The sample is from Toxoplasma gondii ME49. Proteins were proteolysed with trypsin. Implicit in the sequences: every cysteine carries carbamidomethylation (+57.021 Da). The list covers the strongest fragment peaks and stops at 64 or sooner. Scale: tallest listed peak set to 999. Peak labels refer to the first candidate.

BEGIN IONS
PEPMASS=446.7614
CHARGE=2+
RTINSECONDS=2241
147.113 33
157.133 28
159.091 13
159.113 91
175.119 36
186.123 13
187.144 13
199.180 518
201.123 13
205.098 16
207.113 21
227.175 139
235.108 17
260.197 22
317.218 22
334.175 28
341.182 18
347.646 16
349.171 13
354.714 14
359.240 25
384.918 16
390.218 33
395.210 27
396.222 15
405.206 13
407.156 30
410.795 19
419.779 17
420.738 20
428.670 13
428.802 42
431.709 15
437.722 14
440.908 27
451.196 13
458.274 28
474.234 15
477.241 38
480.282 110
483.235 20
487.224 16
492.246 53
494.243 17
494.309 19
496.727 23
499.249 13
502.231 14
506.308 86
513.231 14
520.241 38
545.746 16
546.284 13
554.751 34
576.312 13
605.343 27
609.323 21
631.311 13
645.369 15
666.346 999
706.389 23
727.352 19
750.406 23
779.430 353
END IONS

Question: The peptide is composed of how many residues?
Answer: A total of 8 residues.

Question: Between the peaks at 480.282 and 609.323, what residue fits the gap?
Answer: Observed 129.041, residue mass 129.043, matched to glutamate (E).

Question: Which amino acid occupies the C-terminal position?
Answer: Lysine, written K.

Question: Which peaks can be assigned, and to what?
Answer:
147.113	y1 +K
260.197	y2 +L
317.218	y3 +G
480.282	y4 +Y
609.323	y5 +E
666.346	y6 +G
779.430	y7 +L
390.218	y7(2+)
227.175	b2 +LL
199.180	a2
334.175	int. YGL
407.156	int. GEYG

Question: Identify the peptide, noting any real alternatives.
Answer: LLGEYGLK
P(correct): 0.99
Close rivals: none found